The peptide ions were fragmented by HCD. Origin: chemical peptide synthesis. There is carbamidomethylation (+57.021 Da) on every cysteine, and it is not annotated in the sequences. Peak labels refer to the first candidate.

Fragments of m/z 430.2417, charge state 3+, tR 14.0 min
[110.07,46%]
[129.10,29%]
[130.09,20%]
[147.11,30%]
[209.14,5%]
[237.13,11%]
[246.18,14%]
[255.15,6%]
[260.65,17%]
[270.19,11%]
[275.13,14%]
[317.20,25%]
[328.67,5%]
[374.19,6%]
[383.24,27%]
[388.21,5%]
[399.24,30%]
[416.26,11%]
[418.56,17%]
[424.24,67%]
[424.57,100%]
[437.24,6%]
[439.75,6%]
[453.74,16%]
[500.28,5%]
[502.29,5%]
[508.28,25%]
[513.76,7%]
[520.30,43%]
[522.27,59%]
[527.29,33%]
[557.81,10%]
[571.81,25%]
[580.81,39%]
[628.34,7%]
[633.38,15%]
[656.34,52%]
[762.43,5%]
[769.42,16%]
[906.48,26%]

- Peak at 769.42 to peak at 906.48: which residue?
  The match is histidine (H): gap 137.06, residue mass 137.06.

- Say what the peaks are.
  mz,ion
147.11,y1 +K
246.18,y2 +V
383.24,y3 +H
520.30,y4 +H
260.65,y4^2
633.38,y5 +L
317.20,y5^2
762.43,y6 +E
270.19,b2 +RL
399.24,b3 +E
527.29,b4 +Q
656.34,b5 +E
328.67,b5^2
769.42,b6 +L
906.48,b7 +H
453.74,b7^2
522.27,b8^2 +H
571.81,b9^2 +V
129.10,y1-H2O
130.09,y1-NH3
502.29,y4-H2O
437.24,y7-NH3^2
557.81,y9-H2O^2
255.15,b4-H2O^2
513.76,b8-NH3^2
628.34,a5
424.24,parent-H2O^3
424.57,parent-NH3^3
209.14,int HV-CO
237.13,int HV
275.13,int HH
374.19,int HHV
388.21,int LHH
110.07,imm H

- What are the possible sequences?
  RLEQELHHVK
Estimated confidence: 0.99

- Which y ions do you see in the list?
  y1, y2, y3, y4, y5 and y6.

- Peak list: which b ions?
  b2, b3, b4, b5, b6, b7, b8 and b9.

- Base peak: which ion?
  That's parent-NH3^3 at m/z 424.57, in other words the whole peptide after loss of ammonia.

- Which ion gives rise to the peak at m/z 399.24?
  m/z 399.24: b3, the first 3 residues (RLE), charge 1+.